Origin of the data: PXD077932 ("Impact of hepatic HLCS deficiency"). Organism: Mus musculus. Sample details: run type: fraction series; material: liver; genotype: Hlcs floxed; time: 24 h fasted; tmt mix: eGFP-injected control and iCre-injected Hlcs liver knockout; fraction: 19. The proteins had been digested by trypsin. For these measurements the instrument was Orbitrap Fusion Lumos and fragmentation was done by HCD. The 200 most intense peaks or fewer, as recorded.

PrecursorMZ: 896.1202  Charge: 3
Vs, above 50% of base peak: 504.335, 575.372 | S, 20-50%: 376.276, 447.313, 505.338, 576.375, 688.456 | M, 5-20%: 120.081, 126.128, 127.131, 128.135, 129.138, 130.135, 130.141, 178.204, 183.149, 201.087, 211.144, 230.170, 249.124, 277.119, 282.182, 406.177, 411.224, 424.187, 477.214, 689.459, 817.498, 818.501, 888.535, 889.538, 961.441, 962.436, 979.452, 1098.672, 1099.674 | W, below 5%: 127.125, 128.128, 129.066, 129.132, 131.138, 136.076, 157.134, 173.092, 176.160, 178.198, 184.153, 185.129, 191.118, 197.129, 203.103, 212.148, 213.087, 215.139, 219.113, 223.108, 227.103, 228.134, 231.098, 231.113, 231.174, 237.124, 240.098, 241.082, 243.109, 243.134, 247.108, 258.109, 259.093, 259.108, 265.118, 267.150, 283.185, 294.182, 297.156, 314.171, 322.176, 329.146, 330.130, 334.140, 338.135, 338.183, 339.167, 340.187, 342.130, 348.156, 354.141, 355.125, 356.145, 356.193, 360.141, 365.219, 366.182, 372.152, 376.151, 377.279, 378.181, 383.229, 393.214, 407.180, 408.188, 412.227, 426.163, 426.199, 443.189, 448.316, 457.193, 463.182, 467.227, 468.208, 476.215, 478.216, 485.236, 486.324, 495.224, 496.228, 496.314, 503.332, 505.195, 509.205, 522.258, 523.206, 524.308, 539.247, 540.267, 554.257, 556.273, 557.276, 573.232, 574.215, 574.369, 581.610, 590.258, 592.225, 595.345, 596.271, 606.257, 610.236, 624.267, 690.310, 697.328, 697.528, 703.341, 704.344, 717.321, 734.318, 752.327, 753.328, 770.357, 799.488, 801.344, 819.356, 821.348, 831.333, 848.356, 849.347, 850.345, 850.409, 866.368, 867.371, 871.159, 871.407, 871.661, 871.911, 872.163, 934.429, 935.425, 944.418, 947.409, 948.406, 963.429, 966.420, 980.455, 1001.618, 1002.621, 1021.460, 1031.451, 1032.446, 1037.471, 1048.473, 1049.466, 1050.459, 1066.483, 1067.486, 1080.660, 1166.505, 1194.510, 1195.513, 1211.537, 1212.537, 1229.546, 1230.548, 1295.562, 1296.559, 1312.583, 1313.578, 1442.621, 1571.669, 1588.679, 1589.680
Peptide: EFFAEQNLSYTEEPLAEIAGAK[+229.1629] - confident, 99%
Mods: a TMT 6/10/11-plex tag on K22
Formula: C119[13C]4H185N26[15N]O40
Monoisotopic mass: 2685.3377 Da
Matched intensity: 86%
Bond coverage: 18 of 21
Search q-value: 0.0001
Order taken from the database: E1-F2, T11-E13
Fragment ions:
y1+: 376.276
y2+: 447.313
y3+: 504.335
y4+: 575.372
y5+: 688.456
y6+: 817.498
y7+: 888.535
y8+: 1001.618
y9+: 1098.672
b2+: 277.119
b3+: 424.187
b4+: 495.224
b5+: 624.267
b6+: 752.327
b7+: 866.368
b8+: 979.452
b9+: 1066.483
b10+: 1229.546
b13+: 1588.679
y3-H2O+: 486.324
y6-H2O+: 799.488
y9-H2O+: 1080.660
b2-H2O+: 259.108
b3-H2O+: 406.177
b4-H2O+: 477.214
b5-H2O+: 606.257
b6-H2O+: 734.318
b7-H2O+: 848.356
b7-NH3+: 849.347
b8-H2O+: 961.441
b9-H2O+: 1048.473
b9-NH3+: 1049.466
b10-H2O+: 1211.537
b11-H2O+: 1312.583
b11-NH3+: 1313.578
b12-NH3+: 1442.621
a2+: 249.124
a4+: 467.227
a5+: 596.271
int AG: 129.066
int LA-CO: 157.134
int AE-CO: 173.092
int PL-CO: 183.149
int LA: 185.129
int FA-CO: 191.118
int AE: 201.087
int TE-CO: 203.103
int PL: 211.144
int TE-H2O: 213.087
int EI-CO: 215.139
int FA: 219.113
int EP: 227.103
int NL: 228.134
int TE: 231.098
int YT-CO: 237.124
int EQ-H2O: 240.098
int EE-H2O: 241.082
int QN: 243.109
int EI: 243.134
int YT-H2O: 247.108
int EQ: 258.109
int EE: 259.093
int YT: 265.118
int PLA: 282.182
int LAE: 314.171
int EPL-H2O: 322.176
int AEQ: 329.146
int EEP-H2O: 338.135
int EPL: 340.187
int TEE-H2O: 342.130
int FAE: 348.156
int EQN-H2O: 354.141
int EEP: 356.145
int QNL: 356.193
int TEE: 360.141
int FFA: 366.182
int EQN: 372.152
int EPLA: 411.224
int AEQN: 443.189
int TEEP: 457.193
int FAEQ: 476.215
int EQNL: 485.236
int YTEE: 523.206
int PLAEI: 524.308
int PLAEIA: 595.345
imm F: 120.081
imm Y: 136.076
cleaved tag: 230.170
tag reporter: 126.128
tag reporter: 127.125
tag reporter: 127.131
tag reporter: 128.128
tag reporter: 128.135
tag reporter: 129.132
tag reporter: 129.138
tag reporter: 130.135
tag reporter: 130.141
tag reporter: 131.138
int PL-CO iso1: 184.153
int PL iso1: 212.148
cleaved tag iso1: 231.174
int PLA iso1: 283.185
y1+ iso1: 377.279
b3-H2O+ iso1: 407.180
int EPLA iso1: 412.227
y2+ iso1: 448.316
b4-H2O+ iso1: 478.216
b4+ iso1: 496.228
y3+ iso1: 505.338
y4+ iso1: 576.375
y5+ iso1: 689.459
b6+ iso1: 753.328
y6+ iso1: 818.501
b7-NH3+ iso1: 850.345
b7+ iso1: 867.371
y7+ iso1: 889.538
b8-H2O+ iso1: 962.436
b8+ iso1: 980.455
y8+ iso1: 1002.621
b9+ iso1: 1067.486
y9+ iso1: 1099.674
b10-H2O+ iso1: 1212.537
b10+ iso1: 1230.548
b13+ iso1: 1589.680